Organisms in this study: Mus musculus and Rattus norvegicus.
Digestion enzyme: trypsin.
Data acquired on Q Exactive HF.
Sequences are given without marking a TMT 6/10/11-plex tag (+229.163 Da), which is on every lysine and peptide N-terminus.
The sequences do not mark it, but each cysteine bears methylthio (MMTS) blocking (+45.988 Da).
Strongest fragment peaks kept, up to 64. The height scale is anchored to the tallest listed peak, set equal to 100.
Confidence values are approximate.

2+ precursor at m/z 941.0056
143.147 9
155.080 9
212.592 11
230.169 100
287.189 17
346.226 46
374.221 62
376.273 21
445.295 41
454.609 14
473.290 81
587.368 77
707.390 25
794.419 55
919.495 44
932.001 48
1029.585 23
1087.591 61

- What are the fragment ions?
  - 376.273: y1
- 587.368: y3
- 1087.591: y9
- 287.189: b1
- 374.221: b2
- 473.290: b3
- 707.390: b5
- 794.419: b6
- 346.226: a2
- 445.295: a3
- 932.001: precursor-H2O^2
- 230.169: tag ion

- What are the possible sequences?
  GSVFSSPSASGTPNK, probability 99%